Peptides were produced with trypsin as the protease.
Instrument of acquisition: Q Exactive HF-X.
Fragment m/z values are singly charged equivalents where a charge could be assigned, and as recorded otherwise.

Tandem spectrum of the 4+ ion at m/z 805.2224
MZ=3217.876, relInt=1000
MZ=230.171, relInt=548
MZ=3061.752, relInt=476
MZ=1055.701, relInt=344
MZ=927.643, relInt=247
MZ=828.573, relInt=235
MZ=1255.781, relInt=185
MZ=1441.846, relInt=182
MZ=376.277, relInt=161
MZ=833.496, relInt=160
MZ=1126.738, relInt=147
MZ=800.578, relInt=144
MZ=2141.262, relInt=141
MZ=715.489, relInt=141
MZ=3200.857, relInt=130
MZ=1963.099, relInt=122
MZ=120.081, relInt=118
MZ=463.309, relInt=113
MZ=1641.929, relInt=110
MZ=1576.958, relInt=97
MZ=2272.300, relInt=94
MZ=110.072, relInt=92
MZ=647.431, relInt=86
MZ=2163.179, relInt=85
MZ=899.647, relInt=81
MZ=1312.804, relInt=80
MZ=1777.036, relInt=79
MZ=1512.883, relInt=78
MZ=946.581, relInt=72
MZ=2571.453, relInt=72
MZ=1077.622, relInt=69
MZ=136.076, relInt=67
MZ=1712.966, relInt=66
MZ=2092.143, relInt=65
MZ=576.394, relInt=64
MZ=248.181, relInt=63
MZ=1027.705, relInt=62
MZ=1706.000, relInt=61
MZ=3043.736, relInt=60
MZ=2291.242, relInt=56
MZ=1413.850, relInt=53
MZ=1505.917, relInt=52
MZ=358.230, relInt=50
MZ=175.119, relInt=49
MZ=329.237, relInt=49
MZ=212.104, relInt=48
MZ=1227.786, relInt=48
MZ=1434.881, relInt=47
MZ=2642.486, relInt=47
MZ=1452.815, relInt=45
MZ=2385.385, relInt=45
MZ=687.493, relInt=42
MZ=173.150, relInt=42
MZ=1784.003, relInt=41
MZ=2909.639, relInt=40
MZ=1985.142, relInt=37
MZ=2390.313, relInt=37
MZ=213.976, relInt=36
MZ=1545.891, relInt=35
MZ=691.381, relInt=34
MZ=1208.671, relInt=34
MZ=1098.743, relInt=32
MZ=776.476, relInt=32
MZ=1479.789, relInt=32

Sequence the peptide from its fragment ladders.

The uncharged mass of the precursor at m/z 805.2224 (4+) is 3216.860 Da.

y series from the C-terminal end, starting value H2O + H+ (19.018):
y1 376.277: +357.259 = K(+229.16)
y2 463.309: +87.032 = S
y3 576.394: +113.085 = L/I
y4 647.431: +71.037 = A
y5 776.476: +129.045 = E
y6 833.496: +57.020 = G
y7 946.581: +113.085 = L/I
y8 1077.622: +131.041 = M
y9 1434.881: +357.259 = K(+229.16)
y10 1505.917: +71.036 = A
y11 1576.958: +71.041 = A
y12 1706.000: +129.042 = E
y13 1777.036: +71.036 = A
y? 1963.099: +186.063 = a gap that could be W, or A + D, or E + G
y? 2092.143: +129.044 = E
y? 2163.179: +71.036 = A
y? 2291.242: +128.063 = Q
y? 2390.313: +99.071 = V
Last y -> MH+ (whole peptide): 827.55 = a gap that this step does not resolve

The b-ion series, read from the N-terminus, with a start of 1.007 (one proton):
b1 358.230: +357.223 = Q with the terminal +229.16
b2 715.489: +357.259 = K(+229.16)
b3 828.573: +113.084 = L/I
b4 927.643: +99.070 = V
b5 1055.701: +128.058 = Q
b6 1126.738: +71.037 = A
b7 1255.781: +129.043 = E
b8 1312.804: +57.023 = G
b9 1441.846: +129.042 = E
b10 1512.883: +71.037 = A
b11 1641.929: +129.046 = E
b12 1712.966: +71.037 = A
b13 1784.003: +71.037 = A
b14 2141.262: +357.259 = K(+229.16)
b15 2272.300: +131.038 = M
b16 2385.385: +113.085 = L/I
b? 2571.453: +186.068 = a gap that could be W, or A + D, or E + G
b? 2642.486: +71.033 = A
Interval from the last b ion to the full peptide (MH+ less H2O): 557.37 = a gap that this step does not resolve

matched_peptide = (+229.16)-QK(+229.16)IVQAEGEAEAAK(+229.16)MLGEALSK(+229.16); calculated_mass = 3216.856 Da. The ladders do not distinguish L from I.

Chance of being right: 0.99
Peak assignments: {"p": 3217.876, "cleaved tag": 230.171, "b(5)": 1055.701, "b(4)": 927.643, "b(3)": 828.573, "b(7)": 1255.781, "b(9)": 1441.846, "y(1)": 376.277, "y(6)": 833.496, "b(6)": 1126.738, "a(3)": 800.578, "b(14)": 2141.262, "b(2)": 715.489, "y(15)": 1963.099, "y(2)": 463.309, "b(11)": 1641.929, "y(11)": 1576.958, "b(15)": 2272.300, "y(4)": 647.431, "y(17)": 2163.179, "a(4)": 899.647, "b(8)": 1312.804, "y(13)": 1777.036, "b(10)": 1512.883, "y(7)": 946.581, "b(18)": 2571.453, "y(8)": 1077.622, "b(12)": 1712.966, "y(16)": 2092.143, "y(3)": 576.394, "a(5)": 1027.705, "y(12)": 1706.000, "y(18)": 2291.242, "a(9)": 1413.850, "y(10)": 1505.917, "b(1)": 358.230, "a(7)": 1227.786, "y(9)": 1434.881, "b(19)": 2642.486, "b(16)": 2385.385, "a(2)": 687.493, "b(13)": 1784.003, "y(19)": 2390.313, "a(6)": 1098.743, "y(5)": 776.476}